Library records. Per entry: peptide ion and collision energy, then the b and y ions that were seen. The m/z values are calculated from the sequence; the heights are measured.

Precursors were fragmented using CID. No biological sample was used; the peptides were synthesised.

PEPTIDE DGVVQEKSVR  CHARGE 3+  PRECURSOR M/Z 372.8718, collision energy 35
m/z 843.421 (I=1) b8;
m/z 756.389 (I=1) b7;
m/z 746.416 (I=1) y6;
m/z 628.294 (I=1) b6;
m/z 618.357 (I=1) y5;
m/z 501.291 (I=3) y9++;
m/z 499.251 (I=1) b5;
m/z 489.314 (I=1) y4;
m/z 472.780 (I=13) y8++;
m/z 471.748 (I=1) b9++;
m/z 423.246 (I=100) y7++;
m/z 378.698 (I=1) b7++;
m/z 373.711 (I=1) y6++;
m/z 371.193 (I=1) b4;
m/z 361.219 (I=11) y3;
m/z 309.682 (I=1) y5++;
m/z 274.187 (I=1) y2;
m/z 272.124 (I=8) b3;
m/z 245.161 (I=1) y4++;
m/z 181.113 (I=1) y3++;
m/z 175.119 (I=1) y1;
m/z 173.056 (I=3) b2;
m/z 137.597 (I=1) y2++

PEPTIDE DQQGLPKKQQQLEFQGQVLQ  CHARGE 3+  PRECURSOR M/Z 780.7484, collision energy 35
m/z 1521.802 (I=1) b13;
m/z 1392.759 (I=1) b12;
m/z 1317.680 (I=1) y11;
m/z 1279.675 (I=1) b11;
m/z 1189.621 (I=1) y10;
m/z 1151.617 (I=1) b10;
m/z 1113.105 (I=1) y19++;
m/z 1097.584 (I=100) b19++;
m/z 1061.563 (I=1) y9;
m/z 1049.076 (I=2) y18++;
m/z 1041.042 (I=86) b18++;
m/z 1023.558 (I=1) b9;
m/z 991.508 (I=31) b17++;
m/z 985.047 (I=4) y17++;
m/z 956.536 (I=1) y16++;
m/z 948.479 (I=1) y8;
m/z 927.479 (I=2) b16++;
m/z 899.994 (I=10) y15++;
m/z 898.968 (I=10) b15++;
m/z 895.500 (I=1) b8;
m/z 851.468 (I=1) y14++;
m/z 834.939 (I=4) b14++;
m/z 819.436 (I=2) y7;
m/z 787.420 (I=1) y13++;
m/z 761.405 (I=8) b13++;
m/z 696.883 (I=3) b12++;
m/z 672.367 (I=2) y6;
m/z 640.341 (I=1) b11++;
m/z 639.310 (I=1) b6;
m/z 576.312 (I=1) b10++;
m/z 544.309 (I=2) y5;
m/z 542.257 (I=4) b5;
m/z 512.283 (I=1) b9++;
m/z 487.287 (I=1) y4;
m/z 448.253 (I=1) b8++;
m/z 429.173 (I=1) b4;
m/z 384.206 (I=1) b7++;
m/z 372.151 (I=1) b3;
m/z 359.229 (I=1) y3;
m/z 260.160 (I=5) y2;
m/z 244.093 (I=1) b2

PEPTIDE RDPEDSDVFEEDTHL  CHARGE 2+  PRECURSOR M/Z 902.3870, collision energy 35
m/z 1672.672 (I=1) b14;
m/z 1647.666 (I=1) y14;
m/z 1535.613 (I=59) b13;
m/z 1532.639 (I=45) y13;
m/z 1435.586 (I=42) y12;
m/z 1434.566 (I=81) b12;
m/z 1319.539 (I=27) b11;
m/z 1306.543 (I=9) y11;
m/z 1191.516 (I=86) y10;
m/z 1190.496 (I=42) b10;
m/z 1104.484 (I=5) y9;
m/z 1061.453 (I=33) b9;
m/z 989.457 (I=38) y8;
m/z 914.385 (I=35) b8;
m/z 890.389 (I=28) y7;
m/z 836.840 (I=100) b14++;
m/z 824.336 (I=3) y14++;
m/z 815.317 (I=94) b7;
m/z 768.310 (I=12) b13++;
m/z 766.823 (I=1) y13++;
m/z 743.321 (I=18) y6;
m/z 718.297 (I=5) y12++;
m/z 717.786 (I=3) b12++;
m/z 700.290 (I=5) b6;
m/z 660.273 (I=2) b11++;
m/z 614.278 (I=29) y5;
m/z 613.258 (I=96) b5;
m/z 596.262 (I=14) y10++;
m/z 595.752 (I=2) b10++;
m/z 552.746 (I=1) y9++;
m/z 531.230 (I=1) b9++;
m/z 498.231 (I=10) b4;
m/z 495.232 (I=1) y8++;
m/z 485.235 (I=9) y4;
m/z 408.162 (I=1) b7++;
m/z 370.208 (I=25) y3;
m/z 369.188 (I=1) b3;
m/z 272.135 (I=20) b2;
m/z 269.161 (I=12) y2

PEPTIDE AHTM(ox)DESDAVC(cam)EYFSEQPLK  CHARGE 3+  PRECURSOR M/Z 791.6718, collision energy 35
m/z 1672.752 (I=1) y14;
m/z 1672.625 (I=1) b14;
m/z 1525.557 (I=3) b13;
m/z 1362.494 (I=8) b12;
m/z 1300.588 (I=11) y10;
m/z 1233.451 (I=9) b11;
m/z 1140.557 (I=6) y9;
m/z 1113.951 (I=66) b19++;
m/z 1073.420 (I=47) b10;
m/z 1057.409 (I=13) b18++;
m/z 1011.515 (I=25) y8;
m/z 974.352 (I=41) b9;
m/z 944.854 (I=76) b16++;
m/z 903.315 (I=7) b8;
m/z 901.401 (I=3) y15++;
m/z 880.332 (I=22) b15++;
m/z 848.451 (I=44) y7;
m/z 836.880 (I=63) y14++;
m/z 836.816 (I=63) b14++;
m/z 763.282 (I=100) b13++;
m/z 701.383 (I=43) y6;
m/z 701.256 (I=43) b6;
m/z 681.750 (I=33) b12++;
m/z 650.798 (I=17) y10++;
m/z 617.229 (I=39) b11++;
m/z 614.351 (I=78) y5;
m/z 572.213 (I=8) b5;
m/z 537.214 (I=24) b10++;
m/z 506.261 (I=4) y8++;
m/z 487.680 (I=20) b9++;
m/z 485.308 (I=23) y4;
m/z 457.186 (I=5) b4;
m/z 452.161 (I=5) b8++;
m/z 394.648 (I=2) b7++;
m/z 357.250 (I=54) y3;
m/z 351.195 (I=3) y6++;
m/z 351.132 (I=3) b6++;
m/z 310.151 (I=1) b3;
m/z 260.197 (I=3) y2;
m/z 243.158 (I=1) y4++;
m/z 229.097 (I=1) b4++

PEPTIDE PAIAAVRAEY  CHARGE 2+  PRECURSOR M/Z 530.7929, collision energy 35
m/z 963.526 (I=13) y9;
m/z 892.489 (I=68) y8;
m/z 879.505 (I=24) b9;
m/z 779.405 (I=100) y7;
m/z 750.462 (I=8) b8;
m/z 708.367 (I=73) y6;
m/z 679.425 (I=11) b7;
m/z 637.330 (I=47) y5;
m/z 538.262 (I=20) y4;
m/z 523.324 (I=6) b6;
m/z 482.267 (I=1) y9++;
m/z 446.748 (I=5) y8++;
m/z 440.256 (I=86) b9++;
m/z 424.255 (I=24) b5;
m/z 382.161 (I=2) y3;
m/z 375.735 (I=3) b8++;
m/z 353.218 (I=23) b4;
m/z 340.216 (I=3) b7++;
m/z 319.169 (I=1) y5++;
m/z 311.124 (I=8) y2;
m/z 282.181 (I=30) b3;
m/z 182.081 (I=7) y1;
m/z 169.097 (I=26) b2